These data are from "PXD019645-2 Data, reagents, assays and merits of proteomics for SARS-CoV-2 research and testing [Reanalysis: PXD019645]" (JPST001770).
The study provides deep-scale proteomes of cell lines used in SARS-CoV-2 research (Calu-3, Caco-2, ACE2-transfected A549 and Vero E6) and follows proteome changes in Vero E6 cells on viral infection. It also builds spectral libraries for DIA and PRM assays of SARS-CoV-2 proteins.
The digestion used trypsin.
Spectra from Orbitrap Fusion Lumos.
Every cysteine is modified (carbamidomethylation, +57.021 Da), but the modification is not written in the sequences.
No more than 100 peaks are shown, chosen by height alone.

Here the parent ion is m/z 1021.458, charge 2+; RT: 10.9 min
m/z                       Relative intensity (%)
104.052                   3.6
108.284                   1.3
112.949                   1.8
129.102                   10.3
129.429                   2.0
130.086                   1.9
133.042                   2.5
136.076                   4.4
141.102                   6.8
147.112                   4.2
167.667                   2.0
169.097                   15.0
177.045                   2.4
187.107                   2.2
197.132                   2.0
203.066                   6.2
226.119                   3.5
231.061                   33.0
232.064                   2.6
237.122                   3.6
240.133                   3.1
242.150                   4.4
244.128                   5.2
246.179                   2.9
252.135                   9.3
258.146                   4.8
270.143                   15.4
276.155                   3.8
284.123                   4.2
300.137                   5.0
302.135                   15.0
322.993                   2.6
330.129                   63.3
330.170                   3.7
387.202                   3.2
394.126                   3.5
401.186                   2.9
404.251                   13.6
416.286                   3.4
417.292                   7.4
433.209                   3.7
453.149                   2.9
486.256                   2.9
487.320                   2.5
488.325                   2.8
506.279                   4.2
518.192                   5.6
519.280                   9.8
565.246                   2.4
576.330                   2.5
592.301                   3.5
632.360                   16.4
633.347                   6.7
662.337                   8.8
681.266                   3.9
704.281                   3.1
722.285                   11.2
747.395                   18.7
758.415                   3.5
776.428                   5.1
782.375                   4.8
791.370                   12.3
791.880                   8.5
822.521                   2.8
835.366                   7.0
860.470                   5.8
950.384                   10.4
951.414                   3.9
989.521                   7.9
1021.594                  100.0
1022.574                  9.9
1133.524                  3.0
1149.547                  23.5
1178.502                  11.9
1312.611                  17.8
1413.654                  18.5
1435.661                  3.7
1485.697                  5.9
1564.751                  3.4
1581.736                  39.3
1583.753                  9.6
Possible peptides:
* DDVMPATYCEIDLDKEK 0.99
Intensity explained: 59%; Cleavages seen: 14 of 16; Observed mass: 2040.901 Da; Order not fixed by the main ion series: P5-A6
What each peak is:
147.112  y_1
276.155  y_2
404.251  y_3
519.280  y_4
632.360  y_5
747.395  y_6
860.470  y_7
989.521  y_8
1149.547  y_9
1312.611  y_10
1413.654  y_11
1581.736  y_13
791.370  y_13 2+
231.061  b_2
330.129  b_3
129.102  y_1-H2O
130.086  y_1-NH3
258.146  y_2-H2O
486.256  y_8-H2O 2+
782.375  y_13-H2O 2+
203.066  a_2
302.135  a_3
141.102  PA-CO internal
169.097  PA internal
244.128  DK internal
252.135  PAT-H2O internal
270.143  PAT internal
300.137  MPA internal
401.186  MPAT internal
433.209  PATY internal
518.192  CEID internal
722.285  PATYCE internal
104.052  M immonium
133.042  C(cam) immonium
136.076  Y immonium
232.064  b_2 M+1